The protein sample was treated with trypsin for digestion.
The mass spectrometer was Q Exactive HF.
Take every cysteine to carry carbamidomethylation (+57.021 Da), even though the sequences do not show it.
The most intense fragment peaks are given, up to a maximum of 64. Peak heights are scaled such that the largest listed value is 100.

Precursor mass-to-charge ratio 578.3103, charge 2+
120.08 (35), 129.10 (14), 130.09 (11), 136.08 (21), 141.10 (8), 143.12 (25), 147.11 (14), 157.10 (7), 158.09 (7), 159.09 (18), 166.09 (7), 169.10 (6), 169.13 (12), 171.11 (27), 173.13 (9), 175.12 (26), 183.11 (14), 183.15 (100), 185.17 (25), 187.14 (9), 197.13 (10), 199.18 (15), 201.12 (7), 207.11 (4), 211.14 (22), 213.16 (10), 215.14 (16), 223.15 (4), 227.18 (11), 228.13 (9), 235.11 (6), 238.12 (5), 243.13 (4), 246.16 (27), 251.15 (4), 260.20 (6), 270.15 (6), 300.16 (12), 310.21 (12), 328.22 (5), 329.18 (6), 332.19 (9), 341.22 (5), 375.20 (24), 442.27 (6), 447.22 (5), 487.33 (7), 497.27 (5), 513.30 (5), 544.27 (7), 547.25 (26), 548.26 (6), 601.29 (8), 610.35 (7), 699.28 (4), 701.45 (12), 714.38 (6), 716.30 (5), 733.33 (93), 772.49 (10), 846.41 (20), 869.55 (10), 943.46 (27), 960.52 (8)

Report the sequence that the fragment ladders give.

The precursor is at m/z 578.3103, its charge is 2+, and its neutral mass is 1154.606 Da.

Reading from the C-terminal end, the y series starts at water plus a proton (19.018):
y1 175.12: +156.10 = R
y2 246.16: +71.04 = A
y3 375.20: +129.04 = E
y5 547.25: +172.05 = a gap (could be D + G, in either order)
y6 733.33: +186.08 = W
y7 846.41: +113.08 = L/I
y8 943.46: +97.05 = P
Taking the last y ion from MH+ leaves 212.15 = a gap (could be L/I + V, in either order)

b series, read from the N-terminus, starting from a proton (1.007):
b2 213.16: +212.15 = a gap (could be L/I + V, in either order)
b3 310.21: +97.05 = P

What the steps support is [212.15 Da]PLW[172.05 Da]EAR; they leave the rest open. Any L could be I.

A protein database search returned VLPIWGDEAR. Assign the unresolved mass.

VL accounts for the 212.15 gap (calc. 212.152).
GD accounts for the 172.05 gap (calc. 172.048).
Total: 1154.608 Da calculated, 1154.606 Da from the precursor.

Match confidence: 99%
Peak annotations: y1-NH3 = 158.09, immonium W = 159.09, y1 = 175.12, a2 = 185.17, b2 = 213.16, y2 = 246.16, b3 = 310.21, y3 = 375.20, y5 = 547.25, y6-NH3 = 716.30, y6 = 733.33, y7 = 846.41, y8 = 943.46